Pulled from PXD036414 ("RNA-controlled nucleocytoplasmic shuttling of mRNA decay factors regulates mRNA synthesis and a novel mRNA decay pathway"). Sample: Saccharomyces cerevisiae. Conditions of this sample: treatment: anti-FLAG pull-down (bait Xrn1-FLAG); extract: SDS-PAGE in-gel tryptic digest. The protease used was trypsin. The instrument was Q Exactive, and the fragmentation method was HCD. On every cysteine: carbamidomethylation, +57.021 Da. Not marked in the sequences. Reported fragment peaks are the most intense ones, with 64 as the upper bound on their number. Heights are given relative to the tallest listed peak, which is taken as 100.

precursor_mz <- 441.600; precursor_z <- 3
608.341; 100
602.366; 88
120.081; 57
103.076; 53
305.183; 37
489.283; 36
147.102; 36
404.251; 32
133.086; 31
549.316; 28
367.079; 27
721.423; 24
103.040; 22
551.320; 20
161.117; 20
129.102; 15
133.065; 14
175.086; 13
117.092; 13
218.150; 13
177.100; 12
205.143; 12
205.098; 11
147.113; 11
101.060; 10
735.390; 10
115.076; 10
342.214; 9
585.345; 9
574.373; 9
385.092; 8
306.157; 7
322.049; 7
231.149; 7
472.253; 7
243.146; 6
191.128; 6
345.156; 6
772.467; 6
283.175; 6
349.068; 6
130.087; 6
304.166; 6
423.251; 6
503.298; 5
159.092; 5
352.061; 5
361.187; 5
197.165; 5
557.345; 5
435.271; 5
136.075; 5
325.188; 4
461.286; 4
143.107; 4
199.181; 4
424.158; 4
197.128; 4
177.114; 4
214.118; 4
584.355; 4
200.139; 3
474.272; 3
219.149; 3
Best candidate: KNVFLLGFVSAK (prob. 99%)
Modified residues: none
Molecular formula: C64H103N15O15
Share of listed intensity explained: 55%
Bond coverage: 10 of 11
Protein: ATP-dependent helicase NAM7 (NAM7, P30771)
Ions assigned:
imm(F) 120.08
y1-H2O 129.10
y1-NH3 130.09
y1 147.11
y2-H2O 200.14
int GF 205.10
int NV 214.12
y2 218.15
b2 243.15
int GFV 304.17
y3 305.18
b3-NH3 325.19
b3 342.21
int NVF 361.19
y4 404.25
a4 461.29
b4-NH3 472.25
int NVFL 474.27
b4 489.28
y5 551.32
a5 574.37
b5-H2O 584.36
b5-NH3 585.35
b5 602.37
y6 608.34
y7 721.42
b7 772.47